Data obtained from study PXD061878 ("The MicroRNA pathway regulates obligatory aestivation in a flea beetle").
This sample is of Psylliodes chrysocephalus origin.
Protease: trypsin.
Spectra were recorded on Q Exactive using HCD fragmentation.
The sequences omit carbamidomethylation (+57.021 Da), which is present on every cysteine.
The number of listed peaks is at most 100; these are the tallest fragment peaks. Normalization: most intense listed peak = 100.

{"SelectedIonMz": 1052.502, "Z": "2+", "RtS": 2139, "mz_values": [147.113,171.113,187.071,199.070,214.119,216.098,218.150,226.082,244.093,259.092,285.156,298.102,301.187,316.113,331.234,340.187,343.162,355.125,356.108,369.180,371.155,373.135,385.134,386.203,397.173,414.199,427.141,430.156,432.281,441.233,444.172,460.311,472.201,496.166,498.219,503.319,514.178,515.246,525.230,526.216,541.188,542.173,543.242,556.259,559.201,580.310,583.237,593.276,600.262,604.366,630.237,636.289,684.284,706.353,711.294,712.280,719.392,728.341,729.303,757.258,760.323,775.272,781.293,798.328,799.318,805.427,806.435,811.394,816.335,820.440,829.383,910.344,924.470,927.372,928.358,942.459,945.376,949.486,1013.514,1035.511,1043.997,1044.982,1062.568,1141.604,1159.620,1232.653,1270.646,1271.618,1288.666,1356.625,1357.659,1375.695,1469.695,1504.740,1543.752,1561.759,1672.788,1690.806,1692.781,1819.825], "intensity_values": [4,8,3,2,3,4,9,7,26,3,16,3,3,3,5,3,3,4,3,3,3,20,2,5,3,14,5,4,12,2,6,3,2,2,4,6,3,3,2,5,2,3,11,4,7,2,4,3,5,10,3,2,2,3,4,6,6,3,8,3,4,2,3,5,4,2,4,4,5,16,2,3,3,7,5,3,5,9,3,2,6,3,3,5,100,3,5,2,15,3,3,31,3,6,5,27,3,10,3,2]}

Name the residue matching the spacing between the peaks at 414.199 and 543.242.
A gap of 129.043 fits glutamate (E), residue mass 129.043.

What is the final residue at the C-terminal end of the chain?
Lysine (K).

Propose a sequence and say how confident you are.
AVNEEGESEPLETDTATLAK [99%]

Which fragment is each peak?
y1 = 147.113, b2 = 171.113, internal EG = 187.071, internal VN = 214.119, internal NE-CO = 216.098, y2 = 218.150, internal NE-H2O = 226.082, internal NE = 244.093, internal EE = 259.092, b3 = 285.156, internal EEG-H2O = 298.102, internal EEG = 316.113, y3 = 331.234, internal EPL = 340.187, internal VNE = 343.162, internal NEE-H2O = 355.125, internal NEE = 373.135, a4 = 386.203, b4-NH3 = 397.173, b4 = 414.199, internal NEEG = 430.156, y4 = 432.281, internal PLET = 441.233, internal VNEE = 472.201, y5 = 503.319, a5 = 515.246, b5-H2O = 525.230, b5-NH3 = 526.216, b5 = 543.242, internal PLETD = 556.259, y11++ = 580.310, b6-NH3 = 583.237, b6 = 600.262, y6 = 604.366, b7-H2O = 711.294, b7-NH3 = 712.280, y7 = 719.392, b7 = 729.303, b8-H2O = 798.328, b8 = 816.335, y8 = 820.440, b9-H2O = 927.372, b9-NH3 = 928.358, b9 = 945.376, y9 = 949.486, y10 = 1062.568, y11-H2O = 1141.604, y11 = 1159.620, y12-H2O = 1270.646, y12 = 1288.666, y13 = 1375.695, y14 = 1504.740, y15-H2O = 1543.752, y15 = 1561.759, y16-H2O = 1672.788, y16 = 1690.806

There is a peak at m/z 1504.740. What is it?
Peak at m/z 1504.740, assigned y14: the last 14 residues (ESEPLETDTATLAK), charge 1+.

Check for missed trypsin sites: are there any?
Zero missed sites.

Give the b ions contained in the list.
b2, b3, b4, b5, b6, b7, b8 and b9.

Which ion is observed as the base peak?
m/z 1159.620, ion y11, the last 11 residues (PLETDTATLAK), charge 1+.